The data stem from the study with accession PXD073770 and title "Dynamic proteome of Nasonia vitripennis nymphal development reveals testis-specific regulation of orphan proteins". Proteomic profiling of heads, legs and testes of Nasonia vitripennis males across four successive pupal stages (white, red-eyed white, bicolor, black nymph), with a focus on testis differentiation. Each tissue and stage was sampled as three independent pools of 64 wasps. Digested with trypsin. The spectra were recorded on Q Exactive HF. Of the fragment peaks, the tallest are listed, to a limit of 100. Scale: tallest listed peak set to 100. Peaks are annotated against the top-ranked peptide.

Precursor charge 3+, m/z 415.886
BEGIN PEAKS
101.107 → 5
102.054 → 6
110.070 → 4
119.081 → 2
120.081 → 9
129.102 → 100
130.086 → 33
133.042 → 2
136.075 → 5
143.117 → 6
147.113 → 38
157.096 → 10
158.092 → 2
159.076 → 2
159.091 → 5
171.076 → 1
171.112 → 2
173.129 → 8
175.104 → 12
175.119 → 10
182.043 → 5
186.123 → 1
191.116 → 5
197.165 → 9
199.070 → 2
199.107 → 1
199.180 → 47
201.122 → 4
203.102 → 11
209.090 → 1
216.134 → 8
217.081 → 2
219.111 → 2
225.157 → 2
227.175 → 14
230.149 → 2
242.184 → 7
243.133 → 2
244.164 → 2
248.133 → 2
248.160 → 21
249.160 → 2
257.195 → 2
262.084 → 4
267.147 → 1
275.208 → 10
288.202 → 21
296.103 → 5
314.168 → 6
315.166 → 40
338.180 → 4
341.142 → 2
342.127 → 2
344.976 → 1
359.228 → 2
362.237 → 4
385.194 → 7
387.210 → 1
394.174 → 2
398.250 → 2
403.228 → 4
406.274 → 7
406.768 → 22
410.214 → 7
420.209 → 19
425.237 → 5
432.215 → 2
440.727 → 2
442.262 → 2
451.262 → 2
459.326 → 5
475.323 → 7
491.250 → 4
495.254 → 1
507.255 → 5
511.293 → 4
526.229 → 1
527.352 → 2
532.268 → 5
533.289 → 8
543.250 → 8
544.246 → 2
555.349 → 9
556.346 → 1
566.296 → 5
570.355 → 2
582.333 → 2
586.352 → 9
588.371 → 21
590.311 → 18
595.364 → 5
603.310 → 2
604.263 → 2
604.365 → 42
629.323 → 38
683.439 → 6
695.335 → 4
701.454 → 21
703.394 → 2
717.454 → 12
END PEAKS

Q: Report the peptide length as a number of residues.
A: The peptide has 12 residues.

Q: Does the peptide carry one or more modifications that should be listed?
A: The answer is no.

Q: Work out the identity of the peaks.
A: 147.113 -> y1; 248.160 -> y2; 420.209 -> y4; 533.289 -> y5; 267.147 -> y5(2+); 590.311 -> y6; 703.394 -> y7; 566.296 -> y11(2+); 543.250 -> b5; 129.102 -> y1-18; 130.086 -> y1-17; 230.149 -> y2-18; 341.142 -> b3-17; 171.076 -> b3-17(2+); 526.229 -> b5-17; 695.335 -> b7-18; 410.214 -> precursor-17(3+); 101.107 -> imm K

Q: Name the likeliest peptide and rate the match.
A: NDKGQLGLGDTK
Conf.: very high, 99%

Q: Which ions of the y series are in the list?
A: y1, y2, y4, y5, y6, y7 and y11.

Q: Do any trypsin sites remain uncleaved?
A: 1 missed, following K3.